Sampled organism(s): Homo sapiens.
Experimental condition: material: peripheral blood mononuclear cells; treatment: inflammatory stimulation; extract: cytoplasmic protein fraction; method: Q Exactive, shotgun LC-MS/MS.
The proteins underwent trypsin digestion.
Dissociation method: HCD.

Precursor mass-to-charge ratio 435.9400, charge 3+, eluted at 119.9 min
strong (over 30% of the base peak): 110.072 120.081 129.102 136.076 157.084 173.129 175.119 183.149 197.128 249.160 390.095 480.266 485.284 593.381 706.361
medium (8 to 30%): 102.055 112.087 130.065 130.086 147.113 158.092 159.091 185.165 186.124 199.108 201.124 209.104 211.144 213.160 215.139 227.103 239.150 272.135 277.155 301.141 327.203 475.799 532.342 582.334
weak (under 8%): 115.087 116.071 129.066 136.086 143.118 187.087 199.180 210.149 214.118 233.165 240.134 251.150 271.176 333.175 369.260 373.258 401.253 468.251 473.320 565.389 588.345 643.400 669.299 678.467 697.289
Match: ELLVRLPPVNR
Chance of being right: 0.99
Competing matches: none in contention
Modifications: none
Matched intensity: 22%
Bonds covered: 5 of 10
Organism: Homo sapiens
Measured neutral mass: 1304.798 Da
Order taken from the database: E1-L2, V4-L6, P8-N10
What each peak is: y1 175.119, y4 485.284, y5 582.334, y8(2+) 475.799, y9(2+) 532.342, y1-NH3 158.092, y2-NH3 272.135, b5-H2O 593.381, a1 102.055, a2 215.139, internal LVR 369.260, imm(R-NH3) 112.087